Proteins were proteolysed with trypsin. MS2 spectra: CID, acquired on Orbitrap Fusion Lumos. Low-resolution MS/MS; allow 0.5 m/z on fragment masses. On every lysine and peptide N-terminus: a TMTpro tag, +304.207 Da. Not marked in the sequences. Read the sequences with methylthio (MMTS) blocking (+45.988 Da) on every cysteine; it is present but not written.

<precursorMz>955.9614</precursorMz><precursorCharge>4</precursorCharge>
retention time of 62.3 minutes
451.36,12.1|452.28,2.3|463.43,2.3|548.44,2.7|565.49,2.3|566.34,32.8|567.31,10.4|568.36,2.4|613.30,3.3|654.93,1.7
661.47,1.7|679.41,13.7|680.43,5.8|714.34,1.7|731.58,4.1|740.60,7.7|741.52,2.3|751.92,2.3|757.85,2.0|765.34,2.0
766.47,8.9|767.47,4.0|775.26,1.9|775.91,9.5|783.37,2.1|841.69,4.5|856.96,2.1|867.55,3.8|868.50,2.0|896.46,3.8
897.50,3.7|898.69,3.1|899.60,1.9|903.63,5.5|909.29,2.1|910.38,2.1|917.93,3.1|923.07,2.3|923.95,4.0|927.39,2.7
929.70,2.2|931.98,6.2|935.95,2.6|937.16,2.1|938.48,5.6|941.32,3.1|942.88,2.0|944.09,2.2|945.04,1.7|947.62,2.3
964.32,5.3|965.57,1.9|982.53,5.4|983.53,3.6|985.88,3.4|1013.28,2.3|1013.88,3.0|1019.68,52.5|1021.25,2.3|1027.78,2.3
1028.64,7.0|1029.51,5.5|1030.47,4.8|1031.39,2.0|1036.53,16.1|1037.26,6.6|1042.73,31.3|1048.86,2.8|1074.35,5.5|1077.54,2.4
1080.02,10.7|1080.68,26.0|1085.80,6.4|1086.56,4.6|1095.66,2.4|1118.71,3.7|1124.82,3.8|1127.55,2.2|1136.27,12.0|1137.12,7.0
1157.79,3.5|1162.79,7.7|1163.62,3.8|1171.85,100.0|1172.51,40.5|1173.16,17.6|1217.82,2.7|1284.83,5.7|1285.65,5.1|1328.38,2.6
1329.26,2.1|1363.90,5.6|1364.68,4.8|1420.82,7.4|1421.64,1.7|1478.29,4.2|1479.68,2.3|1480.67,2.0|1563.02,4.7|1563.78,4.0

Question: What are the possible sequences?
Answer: GARPPAAGPGGDEDEDEEDTAPESALDTSLDK
Probability correct: 99%

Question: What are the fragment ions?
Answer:
451.36	y1
452.28	y1+i
566.34	y2
567.31	y2+i
679.41	y3
680.43	y3+i
766.47	y4
767.47	y4+i
775.91	y12^2
867.55	y5
868.50	y5+i
1095.66	y7
1136.27	b20^2
1171.85	b21^2

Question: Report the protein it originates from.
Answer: Inverted formin-2 (INF2, Q27J81), residues 1160 to 1191.